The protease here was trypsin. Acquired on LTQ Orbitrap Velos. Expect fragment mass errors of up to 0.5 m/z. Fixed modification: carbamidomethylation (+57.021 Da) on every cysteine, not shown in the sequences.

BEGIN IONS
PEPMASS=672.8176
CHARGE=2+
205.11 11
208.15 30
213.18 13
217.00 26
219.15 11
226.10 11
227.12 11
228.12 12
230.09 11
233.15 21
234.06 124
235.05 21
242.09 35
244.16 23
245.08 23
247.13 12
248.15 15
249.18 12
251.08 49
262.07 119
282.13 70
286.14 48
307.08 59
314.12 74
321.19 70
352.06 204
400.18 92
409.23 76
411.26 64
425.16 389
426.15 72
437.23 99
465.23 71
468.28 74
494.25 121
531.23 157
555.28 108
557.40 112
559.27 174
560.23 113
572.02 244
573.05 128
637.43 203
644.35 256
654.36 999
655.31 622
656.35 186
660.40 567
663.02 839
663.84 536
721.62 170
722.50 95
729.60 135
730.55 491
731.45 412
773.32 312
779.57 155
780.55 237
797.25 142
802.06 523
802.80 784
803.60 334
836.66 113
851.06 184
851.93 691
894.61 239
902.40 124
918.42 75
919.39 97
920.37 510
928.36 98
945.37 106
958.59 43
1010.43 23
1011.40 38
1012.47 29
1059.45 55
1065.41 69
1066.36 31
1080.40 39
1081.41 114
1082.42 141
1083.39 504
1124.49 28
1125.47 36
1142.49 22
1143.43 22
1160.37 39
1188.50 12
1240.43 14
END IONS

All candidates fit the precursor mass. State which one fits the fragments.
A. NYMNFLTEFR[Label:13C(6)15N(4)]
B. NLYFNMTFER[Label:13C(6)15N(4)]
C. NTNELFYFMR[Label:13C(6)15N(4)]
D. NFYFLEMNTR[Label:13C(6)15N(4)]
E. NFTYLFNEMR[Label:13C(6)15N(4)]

D, sequence NFYFLEMNTR[Label:13C(6)15N(4)]. Matched b and y fragment ions: 4 for A, 4 for B, 3 for C, 13 for D and 4 for E.

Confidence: near certain
Fragment matches: a2 at 234.06 | b2-18 at 244.16 | b2 at 262.07 | y2 at 286.14 | y3 at 400.18 | b3 at 425.16 | b3 iso1 at 426.15 | y4 at 531.23 | b4-17 at 555.28 | y5 at 660.40 | y6 at 773.32 | b6-17 at 797.25 | y7-18 at 902.40 | y7 at 920.37 | b7-17 at 928.36 | b7 at 945.37 | b8 at 1059.45 | y8-18 at 1065.41 | y8 at 1083.39 | b9-18 at 1142.49 | b9 at 1160.37